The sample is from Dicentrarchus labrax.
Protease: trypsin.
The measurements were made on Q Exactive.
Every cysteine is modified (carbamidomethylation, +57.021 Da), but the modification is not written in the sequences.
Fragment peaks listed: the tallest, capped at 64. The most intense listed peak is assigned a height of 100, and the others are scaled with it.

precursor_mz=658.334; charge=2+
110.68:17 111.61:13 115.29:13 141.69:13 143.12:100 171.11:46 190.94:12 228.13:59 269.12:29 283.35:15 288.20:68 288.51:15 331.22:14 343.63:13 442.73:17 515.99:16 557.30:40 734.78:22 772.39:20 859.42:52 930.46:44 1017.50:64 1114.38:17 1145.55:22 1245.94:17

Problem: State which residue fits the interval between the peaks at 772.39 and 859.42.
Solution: The spacing of 87.03 matches serine (S), whose residue mass is 87.03.

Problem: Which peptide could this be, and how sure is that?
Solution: AVGASASSQGPDLR
ID confidence: very strong
Competing matches: n/a

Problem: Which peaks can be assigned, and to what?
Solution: 143.12 [a2+], 171.11 [b2+], 228.13 [b3+], 288.20 [y2+], 557.30 [y5+], 772.39 [y7+], 859.42 [y8+], 930.46 [y9+], 1017.50 [y10+], 1145.55 [y12+]

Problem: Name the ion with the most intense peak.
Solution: The annotation at m/z 143.12 is a2+, which stands for the first 2 residues (AV), charge 1+, minus CO.

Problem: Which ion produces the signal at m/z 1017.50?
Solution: At m/z 1017.50: y10+, corresponding to the last 10 residues (SASSQGPDLR), charge 1+.

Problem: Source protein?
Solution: 3-phosphoinositide-dependent protein kinase 1 (pdpk1b, A0A8C4DSY6), residues 65 to 78 (not unique: other genes encoding it, 1).